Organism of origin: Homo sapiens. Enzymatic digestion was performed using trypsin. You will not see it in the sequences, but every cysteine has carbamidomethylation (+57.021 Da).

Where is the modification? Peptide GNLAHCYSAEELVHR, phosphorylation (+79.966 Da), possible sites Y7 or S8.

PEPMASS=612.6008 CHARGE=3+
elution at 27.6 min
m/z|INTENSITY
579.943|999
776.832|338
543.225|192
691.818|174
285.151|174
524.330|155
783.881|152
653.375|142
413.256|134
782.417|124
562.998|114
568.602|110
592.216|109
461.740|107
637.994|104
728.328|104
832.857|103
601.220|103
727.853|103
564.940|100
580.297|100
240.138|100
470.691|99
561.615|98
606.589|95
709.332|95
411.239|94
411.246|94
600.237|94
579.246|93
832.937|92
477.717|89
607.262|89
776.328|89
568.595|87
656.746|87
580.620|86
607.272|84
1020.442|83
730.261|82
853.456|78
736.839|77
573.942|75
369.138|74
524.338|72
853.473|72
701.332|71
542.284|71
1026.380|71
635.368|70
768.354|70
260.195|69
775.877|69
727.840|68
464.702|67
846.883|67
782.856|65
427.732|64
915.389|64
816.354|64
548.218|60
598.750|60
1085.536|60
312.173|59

The modification resides on S8; written in full, GNLAHCYS[Phospho]AEELVHR. Checked against b7 at 816.354 and y8 at 1020.442: S8 fits, no fit for Y7.

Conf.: 99%
Peak annotations: 312.173 (y2); 411.246 (y3); 524.330 (y4); 653.375 (y5); 782.417 (y6); 853.456 (y7); 1020.442 (y8); 776.328 (y12 2+); 832.857 (y13 2+); 285.151 (b3); 816.354 (b7); 592.216 (b10 2+); 656.746 (b11 2+); 635.368 (y5-H2O); 461.740 (y8-H3PO4 2+); 1085.536 (y9-H3PO4); 691.818 (y11-H3PO4 2+); 783.881 (y13-H3PO4 2+); 543.225 (b10-H3PO4 2+); 579.943 (prec-H3PO4 3+); 606.589 (prec-H2O 3+)